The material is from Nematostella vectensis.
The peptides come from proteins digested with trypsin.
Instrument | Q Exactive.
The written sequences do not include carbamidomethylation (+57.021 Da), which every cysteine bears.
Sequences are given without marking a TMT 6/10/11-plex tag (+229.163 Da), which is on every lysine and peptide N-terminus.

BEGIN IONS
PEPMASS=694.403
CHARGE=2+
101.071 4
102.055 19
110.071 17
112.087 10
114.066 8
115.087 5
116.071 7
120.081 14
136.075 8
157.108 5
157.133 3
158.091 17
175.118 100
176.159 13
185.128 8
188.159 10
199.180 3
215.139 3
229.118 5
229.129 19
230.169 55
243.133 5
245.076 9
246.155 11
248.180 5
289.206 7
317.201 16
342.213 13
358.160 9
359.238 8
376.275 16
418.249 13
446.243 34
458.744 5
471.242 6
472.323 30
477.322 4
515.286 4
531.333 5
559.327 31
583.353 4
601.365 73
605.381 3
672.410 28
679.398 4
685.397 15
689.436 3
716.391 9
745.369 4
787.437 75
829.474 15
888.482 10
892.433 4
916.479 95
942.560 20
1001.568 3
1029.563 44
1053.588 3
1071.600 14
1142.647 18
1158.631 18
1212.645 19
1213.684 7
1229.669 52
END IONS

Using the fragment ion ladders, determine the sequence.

Precursor m/z = 694.403, charge = 2+, neutral mass = 1386.791 Da.

y ions: C-terminus first, starting mass water plus a proton (19.018):
y1 175.118: +156.100 = R
y2 246.155: +71.037 = A
y3 359.238: +113.083 = L/I
y4 472.323: +113.085 = L/I
y5 601.365: +129.042 = E
y6 716.391: +115.026 = D
y7 829.474: +113.083 = L/I
y8 942.560: +113.086 = L/I
y9 1071.600: +129.040 = E
MH+ - last y ion: 316.20 = S with the terminal +229.16

From the N-terminus, the b series, with one proton (1.007) as its origin:
b1 317.201: +316.194 = S with the terminal +229.16
b2 446.243: +129.042 = E
b3 559.327: +113.084 = L/I
b4 672.410: +113.083 = L/I
b5 787.437: +115.027 = D
b6 916.479: +129.042 = E
b7 1029.563: +113.084 = L/I
b8 1142.647: +113.084 = L/I
b9 1213.684: +71.037 = A
Delta (MH+ - H2O - last b): 156.10 = R

The sequence assigned to this spectrum is SELLDEILAR, and its computed mass is 1386.792 Da. These steps cannot tell L from I.

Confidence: near certain
Fragment annotation: 175.118 is y1, 916.479 is b6, 787.437 is b5, 601.365 is y5, 230.169 is tag ion, 1029.563 is b7, 446.243 is b2, 559.327 is b3, 472.323 is y4, 672.410 is b4, 942.560 is y8, 102.055 is immonium E, 229.129 is y2-NH3, 1142.647 is b8, 158.091 is y1-NH3, 317.201 is b1, 829.474 is y7, 685.397 is prec-H2O++, 1071.600 is y9, 342.213 is y3-NH3, 418.249 is a2, 246.155 is y2, 888.482 is a6, 112.087 is immonium R-NH3, 716.391 is y6, 358.160 is int LDE, 245.076 is int DE, 359.238 is y3, 185.128 is int LA, 289.206 is a1, 1213.684 is b9, 471.242 is int ELLD, 229.118 is int LD, 531.333 is a3, 243.133 is int EL, 157.108 is y1-H2O, 583.353 is y5-H2O, 1001.568 is a7, 157.133 is int LA-CO, 1053.588 is y9-H2O, 215.139 is int EL-CO